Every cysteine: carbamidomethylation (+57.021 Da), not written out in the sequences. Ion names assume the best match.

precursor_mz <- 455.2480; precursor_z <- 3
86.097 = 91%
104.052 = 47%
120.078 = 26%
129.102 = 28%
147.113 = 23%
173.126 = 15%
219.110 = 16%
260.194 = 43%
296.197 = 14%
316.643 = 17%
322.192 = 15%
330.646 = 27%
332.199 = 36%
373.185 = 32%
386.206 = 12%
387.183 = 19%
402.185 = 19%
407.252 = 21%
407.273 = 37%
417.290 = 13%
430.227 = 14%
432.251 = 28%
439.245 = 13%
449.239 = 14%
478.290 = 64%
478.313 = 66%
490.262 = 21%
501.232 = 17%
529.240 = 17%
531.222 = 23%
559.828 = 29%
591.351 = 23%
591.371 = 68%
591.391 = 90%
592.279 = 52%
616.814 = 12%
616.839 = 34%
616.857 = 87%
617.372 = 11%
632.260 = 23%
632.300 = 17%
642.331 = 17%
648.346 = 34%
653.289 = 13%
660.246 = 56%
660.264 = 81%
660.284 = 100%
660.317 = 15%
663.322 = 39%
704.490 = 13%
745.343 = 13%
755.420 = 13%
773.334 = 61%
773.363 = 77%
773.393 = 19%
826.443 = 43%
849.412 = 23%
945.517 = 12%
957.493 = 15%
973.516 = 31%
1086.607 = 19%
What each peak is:
147.113: y1
260.194: y2
407.273: y3
591.391: y5
296.197: y5++
559.828: y9++
616.857: y10++
402.185: b3
660.284: b5
330.646: b5++
773.363: b6
387.183: b6++
957.493: b8
129.102: y1-H2O
945.517: y8-NH3
449.239: prec-H2O+++
332.199: int. LAF
529.240: int. NREE
86.097: imm(L/I)
104.052: imm(M)
120.078: imm(F)
Top hit: MNREEILAFIK
Chance of being right: 99%
Formula: C61H102N16O17S
Share of listed intensity explained: 43%
Cleavages seen: 8 of 10
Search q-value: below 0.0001
Measured neutral mass: 1362.722 Da

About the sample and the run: Origin (species): Homo sapiens. The sample: material: induced pluripotent stem cells; strain: 32R1-P32. The sample was digested using trypsin. Recorded on TripleTOF 5600.